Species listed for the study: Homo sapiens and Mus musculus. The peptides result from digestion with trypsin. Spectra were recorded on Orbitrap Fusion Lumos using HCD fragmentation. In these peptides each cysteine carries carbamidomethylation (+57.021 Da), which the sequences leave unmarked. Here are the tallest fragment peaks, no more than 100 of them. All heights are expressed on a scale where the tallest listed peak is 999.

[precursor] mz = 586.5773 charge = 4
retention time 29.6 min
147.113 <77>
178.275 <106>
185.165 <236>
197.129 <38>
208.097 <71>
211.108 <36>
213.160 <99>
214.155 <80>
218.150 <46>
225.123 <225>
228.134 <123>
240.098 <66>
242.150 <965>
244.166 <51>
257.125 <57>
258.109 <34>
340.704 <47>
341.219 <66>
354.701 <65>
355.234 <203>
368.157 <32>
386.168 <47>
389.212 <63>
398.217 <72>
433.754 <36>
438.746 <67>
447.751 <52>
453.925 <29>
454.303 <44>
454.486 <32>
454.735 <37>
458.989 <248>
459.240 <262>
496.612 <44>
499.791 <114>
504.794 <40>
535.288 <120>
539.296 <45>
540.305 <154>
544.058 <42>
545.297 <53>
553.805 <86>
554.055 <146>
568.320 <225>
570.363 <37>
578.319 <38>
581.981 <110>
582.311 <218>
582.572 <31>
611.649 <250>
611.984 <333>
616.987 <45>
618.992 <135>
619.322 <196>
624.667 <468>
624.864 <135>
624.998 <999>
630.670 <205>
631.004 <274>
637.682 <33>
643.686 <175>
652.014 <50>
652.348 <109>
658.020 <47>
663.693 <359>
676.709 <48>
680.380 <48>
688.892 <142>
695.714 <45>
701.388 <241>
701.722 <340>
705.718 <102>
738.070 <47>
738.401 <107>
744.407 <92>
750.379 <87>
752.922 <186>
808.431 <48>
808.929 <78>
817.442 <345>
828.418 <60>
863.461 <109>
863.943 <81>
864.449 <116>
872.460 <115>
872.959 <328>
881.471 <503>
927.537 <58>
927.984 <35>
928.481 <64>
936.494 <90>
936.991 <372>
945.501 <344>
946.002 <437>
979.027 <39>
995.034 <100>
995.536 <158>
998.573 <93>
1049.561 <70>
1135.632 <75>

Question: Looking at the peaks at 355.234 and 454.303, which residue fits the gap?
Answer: The gap amounts to 99.069; the matching residue is valine (V) at residue mass 99.068.

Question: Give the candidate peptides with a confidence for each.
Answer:
- LQIVQQEQQLHASNRPALAAK (confidence 0.99)

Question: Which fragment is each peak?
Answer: 147.113 (y1), 185.165 (int. IV-CO), 213.160 (int. IV), 214.155 (a2), 218.150 (y2), 225.123 (b2-NH3), 228.134 (int. VQ), 240.098 (int. QE-H2O), 242.150 (b2), 257.125 (int. QQ), 258.109 (int. QE), 341.219 (int. QIV), 355.234 (b3), 368.157 (int. QQE-H2O), 386.168 (int. QQE), 454.303 (b4), 499.791 (y10^2), 545.297 (y15^3), 568.320 (y11^2), 570.363 (y6), 624.864 (y12^2), 630.670 (y17^3), 631.004 (y17^3+i), 663.693 (y18^3), 680.380 (y13-NH3^2), 688.892 (y13^2), 701.388 (y19^3), 701.722 (y19^3+i), 744.407 (y14-NH3^2), 752.922 (y14^2), 808.431 (y15-H2O^2), 808.929 (y15-NH3^2), 817.442 (y15^2), 872.460 (y16-H2O^2), 872.959 (y16-NH3^2), 881.471 (y16^2), 927.537 (y9), 936.494 (y17-H2O^2), 936.991 (y17-NH3^2), 945.501 (y17^2), 946.002 (y17^2+i), 995.034 (y18^2), 995.536 (y18^2+i), 998.573 (y10), 1135.632 (y11)

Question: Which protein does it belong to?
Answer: mRNA-decapping enzyme 1B (DCP1B, Q8IZD4, Homo sapiens), residues 456 to 476.